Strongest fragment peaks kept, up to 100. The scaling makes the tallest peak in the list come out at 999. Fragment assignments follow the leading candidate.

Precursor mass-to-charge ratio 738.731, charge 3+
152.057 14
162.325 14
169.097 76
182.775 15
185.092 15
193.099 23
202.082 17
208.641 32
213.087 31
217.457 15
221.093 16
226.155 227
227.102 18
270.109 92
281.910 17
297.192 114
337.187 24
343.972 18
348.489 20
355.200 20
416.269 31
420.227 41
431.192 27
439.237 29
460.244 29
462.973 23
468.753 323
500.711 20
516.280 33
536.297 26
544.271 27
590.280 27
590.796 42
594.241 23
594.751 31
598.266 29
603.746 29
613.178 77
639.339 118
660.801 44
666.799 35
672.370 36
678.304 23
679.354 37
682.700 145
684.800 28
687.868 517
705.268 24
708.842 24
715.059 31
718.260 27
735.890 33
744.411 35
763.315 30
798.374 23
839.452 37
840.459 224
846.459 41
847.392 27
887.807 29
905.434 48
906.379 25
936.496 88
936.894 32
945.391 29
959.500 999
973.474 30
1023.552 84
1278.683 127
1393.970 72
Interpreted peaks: [(416.269, "y3"), (208.641, "y3^2+"), (839.452, "y8"), (420.227, "y8^2+"), (936.496, "y9"), (468.753, "y9^2+"), (639.339, "y12^2+"), (687.868, "y13^2+"), (744.411, "y14^2+"), (846.459, "y16^2+"), (959.500, "y18^2+"), (1023.552, "y19^2+"), (682.700, "y19^3+"), (169.097, "b2"), (297.192, "b3"), (840.459, "b8"), (1278.683, "b12"), (460.244, "y9-NH3^2+"), (679.354, "y13-NH3^2+"), (735.890, "y14-NH3^2+"), (226.155, "PK internal"), (227.102, "PE internal"), (337.187, "KPE-H2O internal"), (355.200, "KPE internal"), (431.192, "PEGF internal"), (439.237, "PPPF internal")]
First choice: APKPEGFLPPPFPPPGGDR[Dimethyl]GR
Posterior probability: 35%
Observed mass: 2213.171 Da

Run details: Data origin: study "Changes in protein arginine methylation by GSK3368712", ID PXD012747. Sample species: Homo sapiens. enzyme=trypsin. Fragmentation method: HCD.